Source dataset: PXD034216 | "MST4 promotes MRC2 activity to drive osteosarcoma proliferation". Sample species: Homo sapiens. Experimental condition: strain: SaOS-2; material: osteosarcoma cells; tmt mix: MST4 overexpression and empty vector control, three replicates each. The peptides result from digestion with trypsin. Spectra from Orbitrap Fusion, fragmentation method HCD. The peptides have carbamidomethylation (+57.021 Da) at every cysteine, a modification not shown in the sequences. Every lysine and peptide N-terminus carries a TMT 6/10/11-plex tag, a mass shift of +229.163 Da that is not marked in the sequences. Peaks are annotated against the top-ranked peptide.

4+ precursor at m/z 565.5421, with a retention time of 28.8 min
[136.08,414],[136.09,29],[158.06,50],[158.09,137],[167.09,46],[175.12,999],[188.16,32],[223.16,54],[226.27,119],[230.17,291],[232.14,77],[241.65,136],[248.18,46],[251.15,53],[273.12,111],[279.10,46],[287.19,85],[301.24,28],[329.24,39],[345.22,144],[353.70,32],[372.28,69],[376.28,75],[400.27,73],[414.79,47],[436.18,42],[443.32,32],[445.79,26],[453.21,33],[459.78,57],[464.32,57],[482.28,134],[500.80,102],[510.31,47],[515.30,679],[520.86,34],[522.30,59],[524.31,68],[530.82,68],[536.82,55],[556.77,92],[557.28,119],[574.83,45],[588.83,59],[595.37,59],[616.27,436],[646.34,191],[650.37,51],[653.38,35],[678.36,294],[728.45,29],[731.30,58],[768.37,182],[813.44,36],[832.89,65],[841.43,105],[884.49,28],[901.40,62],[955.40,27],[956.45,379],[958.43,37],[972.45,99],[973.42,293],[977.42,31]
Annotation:
175.12 y1 +R
232.14 y2 +G
345.22 y3 +I
482.28 y4 +H
241.65 y4(2+)
595.37 y5 +L
459.78 b4(2+)
524.31 b5(2+) +E
588.83 b6(2+) +E
646.34 b7(2+) +D
768.37 b9(2+) +ED
832.89 b10(2+) +E
158.09 y1-17
353.70 y6-18(2+)
515.30 b5-18(2+)
223.16 internal LH-28
251.15 internal LH
230.17 tag ion
Assignment: KTTEEEDEDELHIGR
P(correct): 0.99
Runners-up: none close
Molecular formula: C89[13C]8H157N23[15N]2O36
Calculated monoisotopic mass: 2258.1432 Da
Mass error: -1.7 ppm
Share of listed intensity explained: 45%
Backbone bonds with an ion: 10 of 14
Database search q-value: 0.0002
Species: Homo sapiens